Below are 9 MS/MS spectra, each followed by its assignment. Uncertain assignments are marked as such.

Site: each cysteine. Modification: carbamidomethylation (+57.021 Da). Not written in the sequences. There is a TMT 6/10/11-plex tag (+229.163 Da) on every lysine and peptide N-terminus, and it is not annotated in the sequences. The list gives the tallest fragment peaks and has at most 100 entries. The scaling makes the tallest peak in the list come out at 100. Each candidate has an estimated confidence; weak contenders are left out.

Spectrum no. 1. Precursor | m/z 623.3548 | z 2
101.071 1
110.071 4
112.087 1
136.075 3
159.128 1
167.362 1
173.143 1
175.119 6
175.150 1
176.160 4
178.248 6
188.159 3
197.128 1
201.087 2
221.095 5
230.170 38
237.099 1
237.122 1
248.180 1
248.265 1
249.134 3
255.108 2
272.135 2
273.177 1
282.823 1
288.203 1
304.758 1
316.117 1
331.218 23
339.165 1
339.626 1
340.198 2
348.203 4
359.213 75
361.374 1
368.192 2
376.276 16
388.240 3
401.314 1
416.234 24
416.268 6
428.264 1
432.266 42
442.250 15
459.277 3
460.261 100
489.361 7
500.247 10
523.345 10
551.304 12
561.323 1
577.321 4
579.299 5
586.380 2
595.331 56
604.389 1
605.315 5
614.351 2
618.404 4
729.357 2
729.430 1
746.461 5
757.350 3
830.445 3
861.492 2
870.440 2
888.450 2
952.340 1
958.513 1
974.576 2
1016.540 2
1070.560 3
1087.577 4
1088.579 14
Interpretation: no reliable match

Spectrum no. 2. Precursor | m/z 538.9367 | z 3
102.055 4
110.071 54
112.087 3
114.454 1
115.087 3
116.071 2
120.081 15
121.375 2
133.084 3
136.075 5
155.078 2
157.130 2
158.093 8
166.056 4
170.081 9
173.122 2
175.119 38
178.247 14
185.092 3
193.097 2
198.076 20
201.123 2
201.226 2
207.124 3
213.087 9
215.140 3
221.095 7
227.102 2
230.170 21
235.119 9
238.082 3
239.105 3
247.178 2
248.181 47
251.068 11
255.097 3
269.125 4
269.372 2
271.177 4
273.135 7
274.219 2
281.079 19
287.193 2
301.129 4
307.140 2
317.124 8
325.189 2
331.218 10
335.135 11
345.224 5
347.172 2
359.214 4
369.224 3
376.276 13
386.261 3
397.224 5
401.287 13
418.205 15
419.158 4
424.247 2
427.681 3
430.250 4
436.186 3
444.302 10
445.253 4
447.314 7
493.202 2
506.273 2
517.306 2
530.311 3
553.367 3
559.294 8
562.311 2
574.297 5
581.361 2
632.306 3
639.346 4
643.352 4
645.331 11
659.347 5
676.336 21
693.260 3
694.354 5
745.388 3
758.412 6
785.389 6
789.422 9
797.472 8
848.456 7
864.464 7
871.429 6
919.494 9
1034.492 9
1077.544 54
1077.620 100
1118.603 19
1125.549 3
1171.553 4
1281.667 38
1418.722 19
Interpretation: unassigned

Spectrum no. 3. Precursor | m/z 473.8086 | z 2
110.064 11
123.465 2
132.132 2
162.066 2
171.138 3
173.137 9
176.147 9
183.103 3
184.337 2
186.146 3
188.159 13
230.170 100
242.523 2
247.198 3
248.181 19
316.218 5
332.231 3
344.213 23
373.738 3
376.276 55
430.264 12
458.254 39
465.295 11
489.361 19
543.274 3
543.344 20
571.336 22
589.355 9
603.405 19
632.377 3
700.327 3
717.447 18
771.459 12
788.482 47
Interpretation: no peptide assigned

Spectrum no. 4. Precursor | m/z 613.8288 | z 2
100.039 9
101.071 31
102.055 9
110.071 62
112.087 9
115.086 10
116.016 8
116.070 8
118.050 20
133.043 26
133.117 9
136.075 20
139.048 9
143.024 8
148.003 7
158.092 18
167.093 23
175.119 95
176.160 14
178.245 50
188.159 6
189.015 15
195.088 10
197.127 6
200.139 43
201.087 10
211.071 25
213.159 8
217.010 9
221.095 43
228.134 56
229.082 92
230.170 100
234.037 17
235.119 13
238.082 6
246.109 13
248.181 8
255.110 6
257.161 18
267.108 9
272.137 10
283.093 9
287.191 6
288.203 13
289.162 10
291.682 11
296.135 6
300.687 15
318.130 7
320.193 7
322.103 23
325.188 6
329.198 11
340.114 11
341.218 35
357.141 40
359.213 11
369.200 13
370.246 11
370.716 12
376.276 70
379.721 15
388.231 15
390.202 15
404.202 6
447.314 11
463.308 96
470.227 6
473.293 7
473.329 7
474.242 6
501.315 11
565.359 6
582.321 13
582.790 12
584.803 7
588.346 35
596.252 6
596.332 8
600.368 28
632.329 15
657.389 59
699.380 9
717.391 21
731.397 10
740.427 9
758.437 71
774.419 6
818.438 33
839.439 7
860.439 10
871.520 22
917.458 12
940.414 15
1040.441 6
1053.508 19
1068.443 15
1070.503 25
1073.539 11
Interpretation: unassigned

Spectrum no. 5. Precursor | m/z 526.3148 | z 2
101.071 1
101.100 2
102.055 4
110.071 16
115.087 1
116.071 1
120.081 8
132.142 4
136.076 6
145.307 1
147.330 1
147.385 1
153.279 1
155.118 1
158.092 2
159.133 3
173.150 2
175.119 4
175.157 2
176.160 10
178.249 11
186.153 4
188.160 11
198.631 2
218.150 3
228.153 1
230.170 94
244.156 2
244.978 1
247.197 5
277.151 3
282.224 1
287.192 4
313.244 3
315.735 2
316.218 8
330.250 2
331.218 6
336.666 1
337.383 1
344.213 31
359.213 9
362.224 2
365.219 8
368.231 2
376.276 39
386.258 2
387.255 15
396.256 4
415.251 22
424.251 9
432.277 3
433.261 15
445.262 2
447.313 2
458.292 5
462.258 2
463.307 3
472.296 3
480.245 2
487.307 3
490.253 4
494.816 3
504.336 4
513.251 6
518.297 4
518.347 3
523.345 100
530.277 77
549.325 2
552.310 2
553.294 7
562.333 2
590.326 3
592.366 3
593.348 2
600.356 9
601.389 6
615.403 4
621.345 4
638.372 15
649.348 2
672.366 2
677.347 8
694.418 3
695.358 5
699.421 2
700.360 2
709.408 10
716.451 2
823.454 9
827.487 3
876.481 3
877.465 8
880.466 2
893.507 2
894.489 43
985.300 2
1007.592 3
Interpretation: not identified

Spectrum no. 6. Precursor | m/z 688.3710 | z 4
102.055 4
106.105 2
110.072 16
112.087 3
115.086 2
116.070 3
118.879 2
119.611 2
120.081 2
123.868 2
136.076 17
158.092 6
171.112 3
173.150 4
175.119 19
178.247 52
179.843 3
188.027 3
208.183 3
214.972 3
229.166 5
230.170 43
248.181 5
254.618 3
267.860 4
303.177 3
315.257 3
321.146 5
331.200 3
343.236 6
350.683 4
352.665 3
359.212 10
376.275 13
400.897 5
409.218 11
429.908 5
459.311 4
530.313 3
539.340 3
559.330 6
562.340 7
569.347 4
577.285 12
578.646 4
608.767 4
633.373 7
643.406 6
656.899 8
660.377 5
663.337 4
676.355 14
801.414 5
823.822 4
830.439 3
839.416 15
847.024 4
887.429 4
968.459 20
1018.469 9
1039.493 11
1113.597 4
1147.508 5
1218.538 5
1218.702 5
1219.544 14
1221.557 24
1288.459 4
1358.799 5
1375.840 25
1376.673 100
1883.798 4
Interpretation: not identified

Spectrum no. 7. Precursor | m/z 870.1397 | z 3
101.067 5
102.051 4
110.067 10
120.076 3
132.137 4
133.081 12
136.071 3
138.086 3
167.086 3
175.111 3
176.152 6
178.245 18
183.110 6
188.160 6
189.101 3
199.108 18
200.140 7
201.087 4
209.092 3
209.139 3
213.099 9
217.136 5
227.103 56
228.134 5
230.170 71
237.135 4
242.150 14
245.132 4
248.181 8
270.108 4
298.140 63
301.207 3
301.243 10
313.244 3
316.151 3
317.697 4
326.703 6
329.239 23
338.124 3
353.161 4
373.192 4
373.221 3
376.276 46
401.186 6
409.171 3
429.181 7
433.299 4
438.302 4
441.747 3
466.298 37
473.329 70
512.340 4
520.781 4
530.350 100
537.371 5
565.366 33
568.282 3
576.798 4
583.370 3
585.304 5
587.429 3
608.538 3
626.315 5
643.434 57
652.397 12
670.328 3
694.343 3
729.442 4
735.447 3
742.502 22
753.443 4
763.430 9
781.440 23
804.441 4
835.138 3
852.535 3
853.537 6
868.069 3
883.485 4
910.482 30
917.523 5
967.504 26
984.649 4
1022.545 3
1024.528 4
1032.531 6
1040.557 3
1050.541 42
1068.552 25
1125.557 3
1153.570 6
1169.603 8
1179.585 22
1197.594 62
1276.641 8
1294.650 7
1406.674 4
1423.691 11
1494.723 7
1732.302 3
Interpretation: no reliable match

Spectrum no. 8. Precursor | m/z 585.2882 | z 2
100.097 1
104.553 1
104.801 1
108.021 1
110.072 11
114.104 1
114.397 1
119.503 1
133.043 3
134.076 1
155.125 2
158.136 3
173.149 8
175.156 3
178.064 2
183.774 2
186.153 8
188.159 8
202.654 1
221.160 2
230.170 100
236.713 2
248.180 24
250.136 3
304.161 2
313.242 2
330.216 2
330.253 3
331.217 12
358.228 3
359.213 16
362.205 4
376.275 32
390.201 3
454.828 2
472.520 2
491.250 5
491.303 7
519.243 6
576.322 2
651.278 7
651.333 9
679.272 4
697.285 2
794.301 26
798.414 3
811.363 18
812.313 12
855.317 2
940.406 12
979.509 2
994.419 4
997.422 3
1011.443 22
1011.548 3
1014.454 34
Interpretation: none found

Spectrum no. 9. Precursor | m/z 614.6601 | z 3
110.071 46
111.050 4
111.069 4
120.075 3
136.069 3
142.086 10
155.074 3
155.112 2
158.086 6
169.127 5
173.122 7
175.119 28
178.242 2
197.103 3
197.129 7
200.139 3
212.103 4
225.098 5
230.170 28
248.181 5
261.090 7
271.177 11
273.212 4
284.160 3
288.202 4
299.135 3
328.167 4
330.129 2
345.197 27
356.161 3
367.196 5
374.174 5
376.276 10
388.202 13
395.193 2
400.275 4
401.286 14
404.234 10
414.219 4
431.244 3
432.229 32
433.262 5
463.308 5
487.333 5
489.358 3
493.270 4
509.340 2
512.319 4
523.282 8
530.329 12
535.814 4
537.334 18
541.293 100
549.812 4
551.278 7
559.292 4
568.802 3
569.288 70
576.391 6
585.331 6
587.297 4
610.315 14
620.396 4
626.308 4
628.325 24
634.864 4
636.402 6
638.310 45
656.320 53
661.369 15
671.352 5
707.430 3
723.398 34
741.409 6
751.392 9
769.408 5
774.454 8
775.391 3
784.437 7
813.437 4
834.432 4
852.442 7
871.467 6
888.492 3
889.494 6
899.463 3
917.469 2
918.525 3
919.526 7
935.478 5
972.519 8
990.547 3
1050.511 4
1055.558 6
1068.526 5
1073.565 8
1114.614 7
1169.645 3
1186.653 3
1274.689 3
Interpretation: unassigned

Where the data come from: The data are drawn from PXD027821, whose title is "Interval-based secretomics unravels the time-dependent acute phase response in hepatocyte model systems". The analysed material came from Homo sapiens. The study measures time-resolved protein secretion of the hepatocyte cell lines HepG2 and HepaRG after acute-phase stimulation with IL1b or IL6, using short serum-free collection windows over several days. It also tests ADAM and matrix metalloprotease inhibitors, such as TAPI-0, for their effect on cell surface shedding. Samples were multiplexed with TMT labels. Proteins were cut into peptides with trypsin. What were the spectra measured on? Q Exactive.